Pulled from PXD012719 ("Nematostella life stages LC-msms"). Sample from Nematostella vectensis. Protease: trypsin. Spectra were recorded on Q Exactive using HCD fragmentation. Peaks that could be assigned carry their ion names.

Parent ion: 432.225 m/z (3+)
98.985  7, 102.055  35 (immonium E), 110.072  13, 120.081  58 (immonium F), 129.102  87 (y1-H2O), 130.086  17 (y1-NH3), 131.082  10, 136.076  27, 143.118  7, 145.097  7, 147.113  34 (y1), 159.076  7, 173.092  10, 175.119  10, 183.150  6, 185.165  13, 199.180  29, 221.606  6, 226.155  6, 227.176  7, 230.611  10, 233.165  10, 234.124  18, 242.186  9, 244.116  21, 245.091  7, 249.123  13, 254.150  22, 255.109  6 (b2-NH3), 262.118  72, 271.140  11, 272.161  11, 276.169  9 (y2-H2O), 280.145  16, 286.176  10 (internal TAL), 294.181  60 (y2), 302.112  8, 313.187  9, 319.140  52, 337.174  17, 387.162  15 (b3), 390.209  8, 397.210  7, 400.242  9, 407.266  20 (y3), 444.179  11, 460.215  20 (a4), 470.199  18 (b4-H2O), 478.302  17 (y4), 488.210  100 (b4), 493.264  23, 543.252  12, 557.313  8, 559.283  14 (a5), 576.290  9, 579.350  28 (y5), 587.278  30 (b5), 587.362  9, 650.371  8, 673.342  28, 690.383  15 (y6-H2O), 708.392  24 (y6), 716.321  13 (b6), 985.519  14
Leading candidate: DRDTVETALFK
Probability correct: 99%
Mods: none; Calculated mass: 1293.6565 Da; Intensity explained: 51%; Bonds covered: 8 of 10; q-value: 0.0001; Protein's organism: Nematostella vectensis; Neutral mass: 1293.653 Da; Order taken from the database: D1-D3